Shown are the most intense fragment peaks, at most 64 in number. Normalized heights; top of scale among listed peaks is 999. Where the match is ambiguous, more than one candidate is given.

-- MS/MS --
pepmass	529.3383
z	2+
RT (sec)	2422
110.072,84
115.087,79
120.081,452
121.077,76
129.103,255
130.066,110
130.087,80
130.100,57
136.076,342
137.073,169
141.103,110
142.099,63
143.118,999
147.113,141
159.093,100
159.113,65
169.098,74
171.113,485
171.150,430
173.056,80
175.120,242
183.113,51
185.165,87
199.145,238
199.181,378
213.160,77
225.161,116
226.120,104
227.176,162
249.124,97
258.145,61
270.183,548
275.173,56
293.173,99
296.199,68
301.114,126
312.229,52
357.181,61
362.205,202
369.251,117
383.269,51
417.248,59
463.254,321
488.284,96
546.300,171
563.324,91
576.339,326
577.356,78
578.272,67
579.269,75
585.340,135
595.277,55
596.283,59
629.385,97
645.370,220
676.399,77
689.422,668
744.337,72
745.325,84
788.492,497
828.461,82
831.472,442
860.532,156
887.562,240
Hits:
1) GIVVLITSQK	confident
PTMs: none
Molecular formula: C48H88N12O14
Theoretical neutral mass: 1056.6543 Da
Share of listed intensity explained: 56%
Taxon: Arabidopsis thaliana
Residues whose order the peaks leave open: G1-I2
Ions assigned:
129.103 → y1-H2O+
130.087 → y1-NH3+
143.118 → a2+
147.113 → y1+
171.113 → b2+
171.150 → int. VV-CO
185.165 → int. IV-CO
199.145 → int. VV
199.181 → int. LI-CO
213.160 → int. IV
227.176 → int. LI
258.145 → y2-NH3+
270.183 → b3+
275.173 → y2+
312.229 → int. IVV
362.205 → y3+
369.251 → b4+
463.254 → y4+
576.339 → y5+
689.422 → y6+
788.492 → y7+
887.562 → y8+

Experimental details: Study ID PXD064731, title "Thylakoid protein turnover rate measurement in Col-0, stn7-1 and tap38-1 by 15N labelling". The sample derives from Arabidopsis thaliana. Recorded for this sample: strain: Col-0; genotype: wild type; treatment: 15N metabolic labelling. For digestion, trypsin was used. Acquisition: HCD on Orbitrap Exploris 240.